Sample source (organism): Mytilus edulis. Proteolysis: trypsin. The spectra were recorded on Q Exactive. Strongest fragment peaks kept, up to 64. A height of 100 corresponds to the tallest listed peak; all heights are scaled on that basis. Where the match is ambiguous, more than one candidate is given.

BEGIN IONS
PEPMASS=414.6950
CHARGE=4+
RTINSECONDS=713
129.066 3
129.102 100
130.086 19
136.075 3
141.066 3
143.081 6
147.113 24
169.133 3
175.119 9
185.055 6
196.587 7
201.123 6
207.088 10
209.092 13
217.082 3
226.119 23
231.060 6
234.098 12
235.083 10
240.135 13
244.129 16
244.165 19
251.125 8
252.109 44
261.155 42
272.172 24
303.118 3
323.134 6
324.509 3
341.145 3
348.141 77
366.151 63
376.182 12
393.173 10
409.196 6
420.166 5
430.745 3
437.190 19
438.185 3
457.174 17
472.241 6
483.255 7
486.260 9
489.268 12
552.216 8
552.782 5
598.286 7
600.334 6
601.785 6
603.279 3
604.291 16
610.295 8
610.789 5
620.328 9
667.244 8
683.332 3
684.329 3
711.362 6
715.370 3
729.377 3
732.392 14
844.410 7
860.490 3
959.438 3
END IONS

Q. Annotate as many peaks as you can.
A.
m/z 129.102: y1-H2O
m/z 130.086: y1-NH3
m/z 147.113: y1
m/z 231.060: DD internal
m/z 234.098: b2-H2O
m/z 235.083: b2-NH3
m/z 244.129: y2-NH3
m/z 252.109: b2
m/z 261.155: y2
m/z 348.141: b3-H2O
m/z 366.151: b3
m/z 376.182: y3
m/z 409.196: a4
m/z 420.166: b4-NH3
m/z 430.745: y7++
m/z 437.190: b4
m/z 472.241: y4-NH3
m/z 486.260: y8-H2O++
m/z 489.268: y4
m/z 552.216: b5
m/z 552.782: y9++
m/z 601.785: y10-NH3++
m/z 604.291: y5
m/z 610.295: y10++
m/z 667.244: b6
m/z 715.370: y6-NH3
m/z 732.392: y6
m/z 860.490: y7

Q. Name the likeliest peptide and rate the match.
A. HNNADDEKKDLDNK
Estimated confidence: 99%

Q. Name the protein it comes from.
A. TOR1AIP (MEDL_7376, A0A8S3Q991), residues 227 to 240.

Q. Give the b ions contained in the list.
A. b2, b3, b4, b5 and b6.

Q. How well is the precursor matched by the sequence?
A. Referenced to the computed m/z of 414.6959, the error is -2.3 ppm.

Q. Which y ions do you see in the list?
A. y1, y2, y3, y4, y5, y6, y7, y9 and y10.